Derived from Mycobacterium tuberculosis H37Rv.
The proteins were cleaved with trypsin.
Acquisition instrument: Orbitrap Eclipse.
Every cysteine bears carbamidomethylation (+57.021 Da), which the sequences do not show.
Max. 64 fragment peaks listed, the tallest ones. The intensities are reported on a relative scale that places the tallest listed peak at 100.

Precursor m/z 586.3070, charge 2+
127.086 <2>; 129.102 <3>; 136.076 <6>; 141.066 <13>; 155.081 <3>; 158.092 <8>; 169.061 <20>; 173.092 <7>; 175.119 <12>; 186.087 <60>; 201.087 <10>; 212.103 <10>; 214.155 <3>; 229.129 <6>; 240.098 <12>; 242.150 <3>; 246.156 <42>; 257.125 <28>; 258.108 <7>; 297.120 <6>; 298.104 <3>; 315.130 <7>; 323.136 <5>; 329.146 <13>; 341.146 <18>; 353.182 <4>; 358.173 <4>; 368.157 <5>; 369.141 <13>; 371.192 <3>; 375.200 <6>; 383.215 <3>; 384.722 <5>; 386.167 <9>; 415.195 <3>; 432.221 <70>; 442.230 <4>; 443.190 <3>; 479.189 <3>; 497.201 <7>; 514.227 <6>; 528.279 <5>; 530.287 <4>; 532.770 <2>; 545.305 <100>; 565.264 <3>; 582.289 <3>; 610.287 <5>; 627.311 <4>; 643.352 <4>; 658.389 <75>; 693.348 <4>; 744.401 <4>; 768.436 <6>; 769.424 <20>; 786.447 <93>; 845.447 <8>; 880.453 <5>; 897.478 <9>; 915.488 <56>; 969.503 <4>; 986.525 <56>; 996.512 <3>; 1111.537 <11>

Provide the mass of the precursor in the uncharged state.
Using (m/z − 1.00728) × 2, the mass is 1170.599 Da.

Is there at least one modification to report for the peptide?
No, none to report.

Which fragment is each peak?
[(175.119, "y1"), (246.156, "y2"), (375.200, "y3"), (432.221, "y4"), (545.305, "y5"), (658.389, "y6"), (786.447, "y7"), (915.488, "y8"), (986.525, "y9"), (186.087, "b2"), (257.125, "b3"), (386.167, "b4"), (514.227, "b5"), (627.311, "b6"), (358.173, "y3-NH3"), (415.195, "y4-NH3"), (528.279, "y5-NH3"), (768.436, "y7-H2O"), (769.424, "y7-NH3"), (384.722, "y7-H2O(2+)"), (897.478, "y8-H2O"), (969.503, "y9-NH3"), (169.061, "b2-NH3"), (240.098, "b3-NH3"), (368.157, "b4-H2O"), (369.141, "b4-NH3"), (497.201, "b5-NH3"), (610.287, "b6-NH3"), (158.092, "a2"), (229.129, "a3"), (173.092, "int AE-CO"), (201.087, "int AE"), (214.155, "int QI-CO"), (242.150, "int QI"), (258.108, "int EQ"), (297.120, "int NAE-H2O"), (315.130, "int NAE"), (329.146, "int AEQ"), (353.182, "int EQI-H2O"), (371.192, "int EQI"), (442.230, "int AEQI"), (443.190, "int NAEQ")]

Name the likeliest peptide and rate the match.
ANAEQILGEAR
How sure: 99%

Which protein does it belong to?
Cell wall synthesis protein Wag31 (wag31, P9WMU1), residues 134 to 144.

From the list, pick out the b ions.
b2, b3, b4, b5 and b6.

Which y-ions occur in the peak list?
y1, y2, y3, y4, y5, y6, y7, y8 and y9.